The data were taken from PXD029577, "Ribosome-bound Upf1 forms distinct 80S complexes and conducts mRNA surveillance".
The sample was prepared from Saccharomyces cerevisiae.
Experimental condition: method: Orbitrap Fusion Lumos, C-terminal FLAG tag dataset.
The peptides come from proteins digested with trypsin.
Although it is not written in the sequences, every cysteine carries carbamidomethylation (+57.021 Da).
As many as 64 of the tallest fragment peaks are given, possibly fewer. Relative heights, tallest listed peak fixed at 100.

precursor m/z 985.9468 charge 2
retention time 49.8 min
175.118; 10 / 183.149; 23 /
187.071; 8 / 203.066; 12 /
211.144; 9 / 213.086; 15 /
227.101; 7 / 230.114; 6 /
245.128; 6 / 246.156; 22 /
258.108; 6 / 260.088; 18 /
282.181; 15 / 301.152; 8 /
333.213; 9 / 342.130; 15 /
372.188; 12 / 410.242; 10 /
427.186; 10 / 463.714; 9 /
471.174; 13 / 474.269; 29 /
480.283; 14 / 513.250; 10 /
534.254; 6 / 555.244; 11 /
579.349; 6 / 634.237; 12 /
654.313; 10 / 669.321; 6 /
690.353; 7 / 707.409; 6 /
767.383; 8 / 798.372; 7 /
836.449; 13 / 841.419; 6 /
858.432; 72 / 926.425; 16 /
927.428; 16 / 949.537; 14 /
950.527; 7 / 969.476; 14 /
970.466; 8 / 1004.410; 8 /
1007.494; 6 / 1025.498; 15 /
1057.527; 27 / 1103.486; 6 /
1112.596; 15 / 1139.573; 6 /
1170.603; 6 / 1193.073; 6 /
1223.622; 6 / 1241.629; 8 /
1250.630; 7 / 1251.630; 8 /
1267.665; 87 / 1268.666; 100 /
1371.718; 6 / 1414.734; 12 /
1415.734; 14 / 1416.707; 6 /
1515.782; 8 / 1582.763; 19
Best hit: SDGEPDEEYIEQVFSVK
Certainty: 99%
Could also be: nothing close
Chemical formula: C86H127N19O34; Monoisotopic mass: 1969.8793 Da; Matched intensity: 15%; Taxon: Saccharomyces cerevisiae; Residues whose order the peaks leave open: S1-D2, P5-E7, S15-K17
Fragment ions:
333.213 y3
480.283 y4
579.349 y5
707.409 y6
836.449 y7
949.537 y8
1112.596 y9
1241.629 y10
1582.763 y13
203.066 b2
260.088 b3
1223.622 y10-H2O